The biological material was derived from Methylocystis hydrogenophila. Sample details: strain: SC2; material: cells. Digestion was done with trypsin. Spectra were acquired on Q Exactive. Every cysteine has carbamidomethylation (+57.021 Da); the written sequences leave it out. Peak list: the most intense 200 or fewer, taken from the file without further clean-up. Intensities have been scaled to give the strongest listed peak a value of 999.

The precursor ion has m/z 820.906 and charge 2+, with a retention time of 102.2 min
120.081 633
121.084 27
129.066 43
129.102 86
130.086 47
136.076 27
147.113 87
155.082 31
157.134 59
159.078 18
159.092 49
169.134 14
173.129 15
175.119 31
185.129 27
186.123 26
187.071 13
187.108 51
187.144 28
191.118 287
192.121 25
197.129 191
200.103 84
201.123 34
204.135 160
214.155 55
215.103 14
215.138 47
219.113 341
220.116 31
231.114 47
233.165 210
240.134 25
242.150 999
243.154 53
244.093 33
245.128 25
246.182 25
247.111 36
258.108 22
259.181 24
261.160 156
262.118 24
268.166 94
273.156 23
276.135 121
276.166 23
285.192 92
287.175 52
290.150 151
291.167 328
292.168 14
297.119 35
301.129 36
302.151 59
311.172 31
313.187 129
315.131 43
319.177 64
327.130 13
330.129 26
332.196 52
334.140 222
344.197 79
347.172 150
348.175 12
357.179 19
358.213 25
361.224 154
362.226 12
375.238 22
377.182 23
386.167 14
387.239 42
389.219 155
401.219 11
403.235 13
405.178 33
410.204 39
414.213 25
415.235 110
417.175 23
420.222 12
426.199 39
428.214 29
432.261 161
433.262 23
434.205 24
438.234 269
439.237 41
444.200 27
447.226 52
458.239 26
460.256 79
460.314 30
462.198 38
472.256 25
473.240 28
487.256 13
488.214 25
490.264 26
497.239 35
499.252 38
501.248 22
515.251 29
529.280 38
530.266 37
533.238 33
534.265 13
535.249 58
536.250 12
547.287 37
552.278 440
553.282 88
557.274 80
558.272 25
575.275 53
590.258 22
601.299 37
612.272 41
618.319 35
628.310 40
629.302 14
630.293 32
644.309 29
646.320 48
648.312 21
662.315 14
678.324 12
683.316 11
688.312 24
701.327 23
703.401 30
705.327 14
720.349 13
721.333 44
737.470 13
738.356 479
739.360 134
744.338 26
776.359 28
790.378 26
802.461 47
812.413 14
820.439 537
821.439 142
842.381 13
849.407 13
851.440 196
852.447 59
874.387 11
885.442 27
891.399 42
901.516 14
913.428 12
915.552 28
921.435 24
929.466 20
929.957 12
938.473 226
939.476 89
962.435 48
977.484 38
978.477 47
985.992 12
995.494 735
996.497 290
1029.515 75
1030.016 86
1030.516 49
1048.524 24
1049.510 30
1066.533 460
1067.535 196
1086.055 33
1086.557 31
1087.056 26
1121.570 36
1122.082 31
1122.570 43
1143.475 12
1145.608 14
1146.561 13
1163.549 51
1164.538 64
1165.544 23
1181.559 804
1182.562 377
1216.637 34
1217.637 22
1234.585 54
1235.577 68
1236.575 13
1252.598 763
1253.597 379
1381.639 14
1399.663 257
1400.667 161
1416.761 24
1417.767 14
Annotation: none made
Peptide: unassigned